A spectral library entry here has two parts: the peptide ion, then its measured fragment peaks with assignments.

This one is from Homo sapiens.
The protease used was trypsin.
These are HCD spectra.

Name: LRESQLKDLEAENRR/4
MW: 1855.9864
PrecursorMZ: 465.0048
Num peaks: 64
112.087 3 imm. R-NH3
129.103 34
171.150 4
175.120 9 y1
201.124 9 int DL-CO
214.623 3 y3-NH3++
223.136 34 y3++
229.119 4 int DL
252.152 5
253.167 5 b2-NH3
270.193 3 b2
293.671 3
307.667 4 b5++
323.176 23 y5++
329.194 4
341.700 4
358.162 3 int DLE
360.032 3
361.028 8
371.861 6
377.538 4 y9+++
377.872 4 y9+++ iso1
387.697 6 y6++
399.236 4 b3
415.235 4 y10+++
428.237 6 y3-NH3
431.090 6
434.712 6
444.240 50 y7++
452.245 3
454.726 8
455.724 6
456.496 3
460.501 6 prec-H2O++++
460.750 15 prec-NH3++++
461.001 15 prec-NH3++++ iso1
469.251 3
485.771 9 b8++
486.269 16 b4
487.264 4
493.239 5 y8-NH3++
501.754 100 y8++
503.297 12
542.312 3 b9++
557.289 8
561.636 3 b14+++
565.802 53 y9++
566.972 3
567.637 6
576.299 7
586.334 8 a5
606.839 3 b10++
607.337 3 b10++ iso1
614.328 46 b5
622.344 15 y10++
628.319 7 y5-NH3
645.346 3 y5
682.393 3
699.417 27 a6
710.406 6
727.412 24 b6
744.443 5
757.361 5 y6-NH3
846.407 3
Probability: 99%

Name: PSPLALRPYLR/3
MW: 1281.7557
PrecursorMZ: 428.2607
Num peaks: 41
112.088 1 imm. R-NH3
116.071 1
157.097 28 a2
157.134 2 int LA-CO
167.082 2 b2-H2O
175.119 12 y1
183.149 9 int PL-CO
185.092 14 b2
185.128 1 int LA
211.144 5 int PL
280.166 1 int SPL-H2O
282.181 3 int PLA
298.177 1 int SPL
359.028 3
366.898 10 y9+++
369.215 1 int SPLA
409.256 2 y6++
444.775 17 y7++
501.317 18 y8++
531.297 1 y4-NH3
540.841 1
541.333 4 y9-NH3++
548.320 9 y4
549.844 100 y9++
578.359 3
584.354 2 y10-H2O++
584.852 2 y10-NH3++
593.360 54 y10++
598.350 4
687.393 3 y5-NH3
800.477 5 y6-NH3
811.488 1
828.508 2
871.517 11 y7-NH3
896.576 3
924.572 3
941.600 1
942.595 2
983.609 1
984.605 6 y8-NH3
1011.596 2
Probability: 99%

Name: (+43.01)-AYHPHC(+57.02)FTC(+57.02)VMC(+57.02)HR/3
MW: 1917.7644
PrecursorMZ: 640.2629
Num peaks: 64
133.043 52 imm. C(cam)
136.076 71 imm. Y
147.113 12
155.092 7
158.091 8 y1-NH3
166.061 23
175.119 70 y1
207.123 14 int HP-CO
227.102 16
232.110 11
235.119 93 int HP
252.144 10
273.133 11
280.111 12
295.151 11 y2-NH3
298.096 22 int HC(+57.02)
301.124 14
312.179 22 y2
340.185 8
354.165 23
359.655 7
372.167 23
381.661 7
383.655 9
387.178 17 a3
391.164 27
395.151 17 int PHC(+57.02)
405.161 19 b6++
414.237 22
415.173 29 b3
455.183 10 y3-NH3
464.698 11
472.208 38 y3
498.711 7
512.233 12
520.215 16 b8-H2O++
542.220 8 int PHC(+57.02)F
554.726 10
568.271 10
576.784 26
586.222 11 y4-NH3
603.249 100 y4
606.269 8
619.328 14
621.293 4 a5
622.326 12
625.255 10
631.820 4
632.326 22
649.283 24 b5
695.271 8 y10-H2O++
702.317 59 y5
704.285 19 y10++
709.270 7
743.802 4 y11-H2O++
752.807 13 y11++
809.323 10
812.335 4 y12-H2O++
845.323 11 y6-NH3
862.348 60 y6
963.394 44 y7
1110.463 25 y8
1253.457 6 y9-NH3
1270.495 37 y9
Probability: 99%

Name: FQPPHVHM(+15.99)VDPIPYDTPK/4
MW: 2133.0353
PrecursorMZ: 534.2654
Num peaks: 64
116.071 2
120.081 33 imm. F
129.102 2 y1-H2O
147.112 2 y1
165.102 19
183.149 14
226.155 3 y2-H2O
233.128 6 int PY-CO
242.081 3
244.165 13 y2
248.139 2 a2
259.107 13 b2-NH3
261.122 4 int PY
276.134 37 b2
301.187 2
345.212 8 y3
358.170 4
360.681 27 y6++
362.136 1 int M(+15.99)VD
368.166 1
376.149 11 int PYD
393.709 3
402.189 12 b10+++
431.239 2 int PPHV
432.175 2
433.218 6
442.225 4 y4-H2O
449.201 2
456.212 5
459.186 5 int M(+15.99)VDP
460.241 6 y4
465.217 47
477.196 12 int PYDT
495.732 2 b8++
499.197 2 int HM(+15.99)VD
513.744 7
520.731 3
525.307 2
556.291 7
568.295 3 int PPHVH
570.782 2
585.261 3
593.778 5 b10-H2O++
602.780 22 b10++
605.288 2 y5-H2O
619.307 2
623.300 11 y5
637.309 2 y11-H2O++
651.307 10 b11++
676.326 2
702.343 8 y6-H2O
715.331 2 int PPHVHM(+15.99)
720.354 100 y6
735.327 2
814.395 3
832.375 3
865.427 7
911.416 3
929.427 41
1026.482 5
1027.499 3 y9-H2O
1139.563 2
1140.563 2
1204.549 3 b10
Probability: 99%

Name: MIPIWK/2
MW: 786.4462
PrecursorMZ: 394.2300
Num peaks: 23
143.118 1
147.112 2 y1
159.091 3 imm. W
172.115 19
183.149 4 int IP-CO
211.144 7 int IP
217.137 94 a2
219.131 2
245.131 18 b2
272.168 28 y4++
288.171 2
298.154 2
315.181 3 y2-H2O
316.164 2 y2-NH3
333.191 30 y2
370.228 1
397.223 5 int PIW
415.234 2
446.275 4 y3
456.259 1
525.318 1 y4-H2O
543.328 100 y4
656.412 4 y5
Probability: 99%